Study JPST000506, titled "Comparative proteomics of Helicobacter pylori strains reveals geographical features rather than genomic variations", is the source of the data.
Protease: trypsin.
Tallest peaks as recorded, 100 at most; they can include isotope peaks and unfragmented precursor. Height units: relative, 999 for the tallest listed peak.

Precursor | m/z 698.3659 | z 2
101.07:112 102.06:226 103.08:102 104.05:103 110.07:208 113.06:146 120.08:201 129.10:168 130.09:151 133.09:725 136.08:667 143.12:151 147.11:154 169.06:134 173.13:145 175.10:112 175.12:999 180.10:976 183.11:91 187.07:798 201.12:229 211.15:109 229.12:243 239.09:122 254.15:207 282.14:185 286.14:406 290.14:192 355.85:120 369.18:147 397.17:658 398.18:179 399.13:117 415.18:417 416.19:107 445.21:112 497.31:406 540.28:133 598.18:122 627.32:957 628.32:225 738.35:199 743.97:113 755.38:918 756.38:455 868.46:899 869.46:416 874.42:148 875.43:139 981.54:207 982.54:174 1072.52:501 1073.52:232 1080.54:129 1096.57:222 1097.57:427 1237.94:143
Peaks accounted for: y1 at 175.12, y2 at 290.14, y4 at 540.28, y5 at 627.32, y6 at 755.38, y7 at 868.46, y8 at 981.54, y9 at 1096.57, b2 at 187.07, b4 at 415.18, y6-NH3 at 738.35, b2-H2O at 169.06, b3-H2O at 282.14, b4-H2O at 397.17, a1 at 102.06, int. LD-CO at 201.12, int. LD at 229.12, int. GLD at 286.14, Imm-Q at 101.07, Imm-H at 110.07, b4-H2O M+1 at 398.18, b4 M+1 at 416.19, y5 M+1 at 628.32, y6 M+1 at 756.38, y8 M+1 at 982.54
Leading candidate: EGLDLLQSHIDR (0.99)
Mods: none; Calculated monoisotopic mass: 1394.7154 Da; Mass error: +1.3 ppm; Explained intensity: 55%; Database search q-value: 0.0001; Observed mass: 1394.717 Da